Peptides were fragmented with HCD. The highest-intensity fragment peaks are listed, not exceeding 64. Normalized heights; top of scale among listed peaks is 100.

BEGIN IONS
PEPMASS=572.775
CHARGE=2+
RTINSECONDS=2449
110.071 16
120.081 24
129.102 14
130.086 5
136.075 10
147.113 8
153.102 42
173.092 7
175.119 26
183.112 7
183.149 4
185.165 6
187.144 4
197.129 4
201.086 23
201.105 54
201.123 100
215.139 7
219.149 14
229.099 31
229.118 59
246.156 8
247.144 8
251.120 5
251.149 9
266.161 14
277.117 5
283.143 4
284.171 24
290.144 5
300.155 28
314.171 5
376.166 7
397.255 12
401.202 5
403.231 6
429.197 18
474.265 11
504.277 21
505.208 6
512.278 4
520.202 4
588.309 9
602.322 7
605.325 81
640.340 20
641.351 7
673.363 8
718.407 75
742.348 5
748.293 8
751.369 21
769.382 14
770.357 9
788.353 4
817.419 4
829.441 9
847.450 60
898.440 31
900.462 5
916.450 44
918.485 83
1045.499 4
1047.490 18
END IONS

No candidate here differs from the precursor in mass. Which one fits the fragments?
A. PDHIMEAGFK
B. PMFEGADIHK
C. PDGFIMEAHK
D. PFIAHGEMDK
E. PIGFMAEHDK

Answer: B

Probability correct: 0.99
What each peak is: {"110.07": "imm H", "120.08": "imm F", "129.10": "y1-H2O", "130.09": "y1-NH3", "147.11": "y1", "201.11": "a2", "229.10": "b2", "266.16": "y2-H2O", "284.17": "y2", "300.16": "ADI internal", "376.17": "b3", "397.26": "y3", "505.21": "b4", "512.28": "y4", "640.34": "y6", "748.29": "b7", "751.37": "y7-H2O", "769.38": "y7", "898.44": "y8-H2O", "916.45": "y8", "1047.49": "y9"}